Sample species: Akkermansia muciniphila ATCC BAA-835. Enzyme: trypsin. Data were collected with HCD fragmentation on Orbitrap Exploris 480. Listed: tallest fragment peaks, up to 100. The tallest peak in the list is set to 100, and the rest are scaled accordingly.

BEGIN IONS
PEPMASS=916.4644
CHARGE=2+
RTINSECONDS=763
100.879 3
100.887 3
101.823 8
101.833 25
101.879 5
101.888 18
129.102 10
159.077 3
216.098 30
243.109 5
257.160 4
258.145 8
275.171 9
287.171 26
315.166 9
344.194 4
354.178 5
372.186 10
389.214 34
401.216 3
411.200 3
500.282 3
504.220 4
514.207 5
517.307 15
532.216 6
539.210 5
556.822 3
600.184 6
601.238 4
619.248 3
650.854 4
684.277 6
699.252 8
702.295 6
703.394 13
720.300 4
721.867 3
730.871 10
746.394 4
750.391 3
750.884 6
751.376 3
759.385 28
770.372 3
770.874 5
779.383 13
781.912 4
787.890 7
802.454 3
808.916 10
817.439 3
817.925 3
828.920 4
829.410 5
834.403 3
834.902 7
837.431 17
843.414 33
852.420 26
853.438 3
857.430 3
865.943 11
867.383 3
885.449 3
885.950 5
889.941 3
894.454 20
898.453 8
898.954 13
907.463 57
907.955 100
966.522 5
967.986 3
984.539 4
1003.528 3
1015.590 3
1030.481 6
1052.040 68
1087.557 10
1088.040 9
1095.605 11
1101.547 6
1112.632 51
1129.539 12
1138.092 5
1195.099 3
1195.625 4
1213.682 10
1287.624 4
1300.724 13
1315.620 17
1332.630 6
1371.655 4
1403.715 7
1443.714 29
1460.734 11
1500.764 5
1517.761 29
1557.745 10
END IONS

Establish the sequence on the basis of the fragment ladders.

At charge 2+, a precursor m/z of 916.4644 gives a neutral mass of 1830.914 Da.

Beginning at water plus a proton (19.018), read the y ions from the C-terminus:
y2 275.171: +256.153 = a gap (could be K + Q, in either order)
y3 389.214: +114.043 = N
y4 517.307: +128.093 = K
y5 703.394: +186.087 = W
y6 802.454: +99.060 = V
y8 1015.590: +213.136 = a gap (could be G + R, in either order)
y9 1112.632: +97.042 = P
y10 1213.682: +101.050 = T
y11 1300.724: +87.042 = S
y12 1403.715: +102.991 = C
y13 1460.734: +57.019 = G
y14 1517.761: +57.027 = G
From the last y ion to the intact peptide (MH+): 314.16 = a gap (could be K + W, in either order)

b ions in order from the N-terminus, measured from a proton (1.007):
b2 159.077: +158.070 = a gap (could be A + S, or G + T, in either order)
b3 216.098: +57.021 = G
b4 315.166: +99.068 = V
b5 372.186: +57.020 = G
b7 532.216: +160.030 = a gap (could be C + G, in either order)
b8 619.248: +87.032 = S
b9 720.300: +101.052 = T
b? 1030.481: +310.181 = residues left unassigned
b? 1129.539: +99.058 = V
b? 1315.620: +186.081 = W
b? 1443.714: +128.094 = K
b? 1557.745: +114.031 = N
Remainder from the last b ion to MH+ minus water: 256.17 = a gap (could be K + Q, in either order)

From these steps alone: [gap 158.070]GVGGCSTP[gap 213.136]VWKN[gap 256.153].

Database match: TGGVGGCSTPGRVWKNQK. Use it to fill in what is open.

The gap of 158.070 is TG, calculated 158.069.
The gap of 213.136 is GR, calculated 213.123.
The gap of 256.153 is QK, calculated 256.154.
The whole peptide comes to 1830.916 Da, against 1830.914 measured.

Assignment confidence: 0.99
Labelled peaks:
907.955	precursor-NH3++
907.463	precursor-H2O++
1112.632	y9
389.214	y3
843.414	b17++
216.098	b3
1443.714	b15
1517.761	y14
759.385	y14++
287.171	a4
837.431	y16++
1315.620	b14
517.307	y4
779.383	b16++
1300.724	y11
703.394	y5
1129.539	b13
1460.734	y13
1095.605	y9-NH3
865.943	y17++
1557.745	b16
372.186	b5
129.102	y1-H2O
808.916	y15++
730.871	y13++
1213.682	y10
275.171	y2
315.166	b4
258.145	y2-NH3
1403.715	y12
834.902	b17-NH3++
702.295	b9-H2O
750.884	y14-NH3++
1101.547	a13
1030.481	b12
532.216	b7
354.178	b5-H2O
770.874	b16-NH3++
243.109	int. NQ
1500.764	y14-NH3
514.207	b7-H2O
828.920	y16-NH3++
720.300	b9
1287.624	a14
344.194	a5
257.160	y2-H2O
504.220	a7
601.238	b8-H2O
650.854	y11++
802.454	y6
411.200	b6-H2O
500.282	y4-NH3
721.867	y13-H2O++
750.391	y14-H2O++
556.822	y9++
159.077	b2
1015.590	y8
834.403	b17-H2O++
770.372	b16-H2O++
619.248	b8
857.430	y17-NH3++